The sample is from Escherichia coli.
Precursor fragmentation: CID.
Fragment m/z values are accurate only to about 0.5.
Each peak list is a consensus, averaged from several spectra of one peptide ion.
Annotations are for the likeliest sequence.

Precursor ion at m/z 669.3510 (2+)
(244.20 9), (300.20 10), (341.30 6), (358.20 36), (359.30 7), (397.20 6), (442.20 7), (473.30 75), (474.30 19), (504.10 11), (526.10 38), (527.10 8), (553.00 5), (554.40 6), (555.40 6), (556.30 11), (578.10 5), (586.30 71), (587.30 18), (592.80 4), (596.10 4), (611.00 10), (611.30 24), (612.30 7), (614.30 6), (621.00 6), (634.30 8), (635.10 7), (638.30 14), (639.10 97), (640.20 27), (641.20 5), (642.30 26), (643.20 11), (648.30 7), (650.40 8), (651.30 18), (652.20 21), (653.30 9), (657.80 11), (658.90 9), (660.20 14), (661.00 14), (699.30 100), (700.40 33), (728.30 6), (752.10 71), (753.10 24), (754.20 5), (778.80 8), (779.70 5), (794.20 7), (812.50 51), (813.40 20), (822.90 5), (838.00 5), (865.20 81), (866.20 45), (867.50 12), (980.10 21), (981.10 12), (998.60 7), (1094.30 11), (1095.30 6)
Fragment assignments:
244.20,y2+ +PK
358.20,y3+ +N
473.30,y4+ +D
586.30,y5+ +I
699.30,y6+ +L
812.50,y7+ +I
998.60,y9+ +GE
556.30,y10++ +I
397.20,b4+
526.10,b5+ +E
639.10,b6+ +I
752.10,b7+ +L
865.20,b8+ +I
1094.30,b10+ +DN
660.20,p-H2O++
359.30,y3+ iso1
474.30,y4+ iso1
527.10,b5+ iso1
587.30,y5+ iso1
640.20,b6+ iso1
700.40,y6+ iso1
753.10,b7+ iso1
813.40,y7+ iso1
866.20,b8+ iso1
1095.30,b10+ iso1
Peptide matches:
- Q[Gln->pyro-Glu]DIGEILIDNPK [99%]
Modifications: cyclisation to pyroglutamate on Q1 | Formula: C59H96N14O21 | Calculated mass: 1336.6874 Da | Share of listed intensity explained: 70% | Backbone bonds with an ion: 9 of 11 | Protein match: Ribonuclease E (rne, P21513) | Location: 224-235 | Order not shown by the fragments: Q1-D2, P11-K12